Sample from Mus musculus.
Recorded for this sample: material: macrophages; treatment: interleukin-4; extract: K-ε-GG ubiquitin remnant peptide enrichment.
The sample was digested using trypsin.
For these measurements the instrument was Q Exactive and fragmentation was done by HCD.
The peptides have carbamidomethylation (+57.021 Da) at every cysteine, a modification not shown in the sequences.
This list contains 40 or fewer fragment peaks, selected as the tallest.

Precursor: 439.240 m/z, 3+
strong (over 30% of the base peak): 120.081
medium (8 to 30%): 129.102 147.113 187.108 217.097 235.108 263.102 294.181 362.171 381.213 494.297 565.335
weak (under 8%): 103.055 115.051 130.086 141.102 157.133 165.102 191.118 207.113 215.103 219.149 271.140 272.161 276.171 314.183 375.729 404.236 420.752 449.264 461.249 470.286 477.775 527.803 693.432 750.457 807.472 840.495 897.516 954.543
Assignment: FDVFK(+114.04)AISFK (99%)
Chemical formula: C64H94N14O16
Calculated monoisotopic mass: 1314.6972 Da
Matched intensity: 80%
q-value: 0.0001
Protein's organism: Mus musculus
Precursor neutral mass: 1314.698 Da
Peak assignments: 120.081 imm. F, 129.102 y1-H2O+, 130.086 y1-NH3+, 147.113 y1+, 187.108 int DV-CO, 215.103 int DV, 235.108 a2+, 263.102 b2+, 272.161 int AIS, 276.171 y2-H2O+, 294.181 y2+, 314.183 int K(+114.04)A, 362.171 b3+, 381.213 y3+, 404.236 y6++, 461.249 int FK(+114.04)A, 477.775 y7++, 494.297 y4+, 565.335 y5+, 807.472 y6+, 954.543 y7+